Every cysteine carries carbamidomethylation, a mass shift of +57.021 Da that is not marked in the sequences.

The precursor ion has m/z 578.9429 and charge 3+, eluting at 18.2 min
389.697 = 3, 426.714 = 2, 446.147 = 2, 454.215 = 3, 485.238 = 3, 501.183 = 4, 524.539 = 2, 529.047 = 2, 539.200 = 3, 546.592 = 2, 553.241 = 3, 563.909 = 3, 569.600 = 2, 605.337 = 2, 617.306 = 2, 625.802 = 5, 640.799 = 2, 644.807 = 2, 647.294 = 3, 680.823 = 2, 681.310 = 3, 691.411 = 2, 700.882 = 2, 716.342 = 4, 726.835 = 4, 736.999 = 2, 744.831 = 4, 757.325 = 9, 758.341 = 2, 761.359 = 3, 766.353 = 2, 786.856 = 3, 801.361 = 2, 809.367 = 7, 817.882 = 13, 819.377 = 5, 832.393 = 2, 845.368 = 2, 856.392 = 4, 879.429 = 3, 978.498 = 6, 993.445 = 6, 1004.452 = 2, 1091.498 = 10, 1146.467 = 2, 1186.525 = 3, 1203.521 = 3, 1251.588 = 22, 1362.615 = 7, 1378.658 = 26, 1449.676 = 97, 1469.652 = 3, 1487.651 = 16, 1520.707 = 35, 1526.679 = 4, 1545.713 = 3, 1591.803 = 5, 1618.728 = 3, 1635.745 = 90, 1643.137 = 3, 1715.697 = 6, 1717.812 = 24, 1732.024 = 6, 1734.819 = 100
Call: VNAAQ(deam)GTVHVCFSDTK (confidence 55%) or VN(deam)AAQGTVHVCFSDTK (confidence 25%)
Same sequence; the site is what is uncertain.
Identified fragments under the best match:
485.24: b5
625.80: y11²⁺
681.31: y12-H2O²⁺
757.33: y6
761.36: y14²⁺
809.37: y15-H2O²⁺
856.39: y7
879.43: b9
978.50: b10
993.45: y8
1362.62: y12-NH3
1469.65: b14-H2O
1487.65: b14
1618.73: y15-NH3
1635.75: y15
1734.82: prec

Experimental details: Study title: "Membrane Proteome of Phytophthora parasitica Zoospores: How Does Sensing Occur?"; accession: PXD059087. The sample was taken from Phytophthora nicotianae. Sample conditions: material: zoospore cell body membrane fraction; time: zoospore stage; medium: V8 liquid medium, then 2% water agar for 7 days, zoospores released in water; extract: membrane-enriched (Mem-PER), SDS-PAGE gel band in-gel tryptic digest. Proteolysis: trypsin. Data were collected on timsTOF Pro.